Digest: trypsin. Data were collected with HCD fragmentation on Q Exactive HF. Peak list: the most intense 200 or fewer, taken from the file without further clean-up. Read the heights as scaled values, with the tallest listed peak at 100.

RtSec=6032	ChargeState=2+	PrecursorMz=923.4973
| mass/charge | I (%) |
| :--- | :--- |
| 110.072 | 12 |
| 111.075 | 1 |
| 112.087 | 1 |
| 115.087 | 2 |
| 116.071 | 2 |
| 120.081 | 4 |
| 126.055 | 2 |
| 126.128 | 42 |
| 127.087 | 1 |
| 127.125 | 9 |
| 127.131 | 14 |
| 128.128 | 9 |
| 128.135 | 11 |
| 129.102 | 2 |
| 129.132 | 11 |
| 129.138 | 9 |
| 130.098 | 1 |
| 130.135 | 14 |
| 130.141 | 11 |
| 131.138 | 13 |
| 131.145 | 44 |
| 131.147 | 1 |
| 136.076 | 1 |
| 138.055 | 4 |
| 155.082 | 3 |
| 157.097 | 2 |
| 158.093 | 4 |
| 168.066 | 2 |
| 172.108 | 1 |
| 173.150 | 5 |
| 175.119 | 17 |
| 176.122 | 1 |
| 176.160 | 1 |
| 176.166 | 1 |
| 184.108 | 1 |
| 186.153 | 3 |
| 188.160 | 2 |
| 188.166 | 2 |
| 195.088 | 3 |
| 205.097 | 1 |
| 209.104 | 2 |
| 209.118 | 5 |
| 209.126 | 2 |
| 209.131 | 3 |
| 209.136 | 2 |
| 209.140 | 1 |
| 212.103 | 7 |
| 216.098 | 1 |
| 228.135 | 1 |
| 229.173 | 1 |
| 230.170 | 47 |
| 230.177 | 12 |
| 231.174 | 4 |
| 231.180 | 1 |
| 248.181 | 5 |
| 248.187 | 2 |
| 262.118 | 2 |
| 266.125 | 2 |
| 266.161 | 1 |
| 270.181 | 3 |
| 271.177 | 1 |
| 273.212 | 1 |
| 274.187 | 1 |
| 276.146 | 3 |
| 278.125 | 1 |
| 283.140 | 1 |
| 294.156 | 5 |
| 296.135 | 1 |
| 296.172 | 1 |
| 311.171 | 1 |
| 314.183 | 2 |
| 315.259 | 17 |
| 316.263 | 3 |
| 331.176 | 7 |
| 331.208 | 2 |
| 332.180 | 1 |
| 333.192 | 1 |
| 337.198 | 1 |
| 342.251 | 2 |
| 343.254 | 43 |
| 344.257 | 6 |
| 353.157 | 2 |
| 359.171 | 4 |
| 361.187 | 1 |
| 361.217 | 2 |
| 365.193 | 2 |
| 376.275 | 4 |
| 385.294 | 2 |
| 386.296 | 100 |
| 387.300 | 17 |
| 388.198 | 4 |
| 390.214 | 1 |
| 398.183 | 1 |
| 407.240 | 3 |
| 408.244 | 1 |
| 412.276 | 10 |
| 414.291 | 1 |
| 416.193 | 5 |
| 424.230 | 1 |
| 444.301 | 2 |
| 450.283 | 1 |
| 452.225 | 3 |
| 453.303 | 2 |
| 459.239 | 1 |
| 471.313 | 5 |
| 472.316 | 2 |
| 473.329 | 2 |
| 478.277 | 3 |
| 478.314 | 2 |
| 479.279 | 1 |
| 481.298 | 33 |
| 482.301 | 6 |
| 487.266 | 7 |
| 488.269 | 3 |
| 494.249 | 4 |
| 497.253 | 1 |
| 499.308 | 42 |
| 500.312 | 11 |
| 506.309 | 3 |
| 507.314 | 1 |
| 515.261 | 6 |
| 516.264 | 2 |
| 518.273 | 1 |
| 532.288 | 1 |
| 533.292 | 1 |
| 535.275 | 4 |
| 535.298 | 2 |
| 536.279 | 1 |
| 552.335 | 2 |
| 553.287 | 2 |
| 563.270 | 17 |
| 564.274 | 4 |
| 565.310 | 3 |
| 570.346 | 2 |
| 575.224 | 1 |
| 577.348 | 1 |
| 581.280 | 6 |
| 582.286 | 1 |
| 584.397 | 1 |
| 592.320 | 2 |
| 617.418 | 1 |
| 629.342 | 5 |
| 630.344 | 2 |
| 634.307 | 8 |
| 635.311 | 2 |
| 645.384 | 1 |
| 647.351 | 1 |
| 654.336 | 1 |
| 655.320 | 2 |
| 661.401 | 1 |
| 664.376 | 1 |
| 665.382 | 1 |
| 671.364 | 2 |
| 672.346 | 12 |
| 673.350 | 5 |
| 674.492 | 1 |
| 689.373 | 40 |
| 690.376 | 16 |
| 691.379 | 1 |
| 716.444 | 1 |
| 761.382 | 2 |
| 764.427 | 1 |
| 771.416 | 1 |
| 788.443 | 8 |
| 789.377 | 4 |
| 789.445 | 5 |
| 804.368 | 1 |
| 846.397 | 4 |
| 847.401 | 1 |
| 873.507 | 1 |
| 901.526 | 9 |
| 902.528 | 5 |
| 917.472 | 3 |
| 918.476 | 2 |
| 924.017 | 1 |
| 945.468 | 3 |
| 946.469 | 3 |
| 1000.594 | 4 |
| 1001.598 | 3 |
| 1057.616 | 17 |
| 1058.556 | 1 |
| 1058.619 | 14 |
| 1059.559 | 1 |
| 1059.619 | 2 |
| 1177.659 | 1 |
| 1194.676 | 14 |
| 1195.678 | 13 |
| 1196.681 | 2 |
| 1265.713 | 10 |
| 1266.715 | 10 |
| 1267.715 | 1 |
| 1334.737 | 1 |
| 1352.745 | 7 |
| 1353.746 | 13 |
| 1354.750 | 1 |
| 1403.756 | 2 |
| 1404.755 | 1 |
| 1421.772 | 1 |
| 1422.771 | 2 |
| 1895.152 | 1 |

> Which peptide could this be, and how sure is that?
1) (+229.16)-LC(+47.98)SAHGVLVPGGFGVR - 90%

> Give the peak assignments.
110.072,immonium H
111.075,immonium H isotope
112.087,immonium R-NH3
120.081,immonium F
126.128,tag reporter
127.125,tag reporter
127.131,tag reporter
128.128,tag reporter
128.135,tag reporter
129.132,tag reporter
129.138,tag reporter
130.135,tag reporter
130.141,tag reporter
131.138,tag reporter
131.145,tag reporter
131.147,tag reporter
158.093,y1-NH3+
175.119,y1+
176.122,y1+ isotope
212.103,PGG internal
230.170,cleaved tag
231.174,cleaved tag isotope
262.118,GGF internal
266.125,AHG internal
270.181,GVL internal
274.187,y2+
278.125,SAH-H2O internal
294.156,HGV internal
296.135,SAH internal
311.171,VPGG internal
314.183,y3-NH3+
315.259,a1+
316.263,a1+ isotope
331.208,y3+
343.254,b1+
344.257,b1+ isotope
353.157,SAHG internal
359.171,PGGF internal
361.187,GFGV internal
365.193,AHGV internal
407.240,HGVL internal
408.244,HGVL internal isotope
416.193,PGGFG internal
478.277,y4+
479.279,y4+ isotope
494.249,b2+
515.261,PGGFGV internal
516.264,PGGFGV internal isotope
518.273,y5-NH3+
535.298,y5+
553.287,a3+
563.270,b3-H2O+
564.274,b3-H2O+ isotope
581.280,b3+
582.286,b3+ isotope
592.320,y6+
634.307,b4-H2O+
635.311,b4-H2O+ isotope
647.351,b11-H2O++
672.346,y7-NH3+
673.350,y7-NH3+ isotope
689.373,y7+
690.376,y7+ isotope
691.379,y7+ 2nd isotope
761.382,a5+
771.416,y8-NH3+
788.443,y8+
789.377,b5+
789.445,y8+ isotope
846.397,b6+
847.401,b6+ isotope
901.526,y9+
902.528,y9+ isotope
917.472,a7+
918.476,a7+ isotope
945.468,b7+
946.469,b7+ isotope
1000.594,y10+
1001.598,y10+ isotope
1057.616,y11+
1058.556,b8+
1058.619,y11+ isotope
1059.559,b8+ isotope
1059.619,y11+ 2nd isotope
1194.676,y12+
1195.678,y12+ isotope
1196.681,y12+ 2nd isotope
1265.713,y13+
1266.715,y13+ isotope
1267.715,y13+ 2nd isotope
1334.737,y14-H2O+
1352.745,y14+

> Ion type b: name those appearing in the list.
b1, b2, b3, b5, b6, b7 and b8.

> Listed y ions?
y1, y2, y3, y4, y5, y6, y7, y8, y9, y10, y11, y12, y13 and y14.

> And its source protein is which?
CTP synthase 1 (CTPS1, P17812), residues 361 to 376.

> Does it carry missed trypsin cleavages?
No missed cleavages.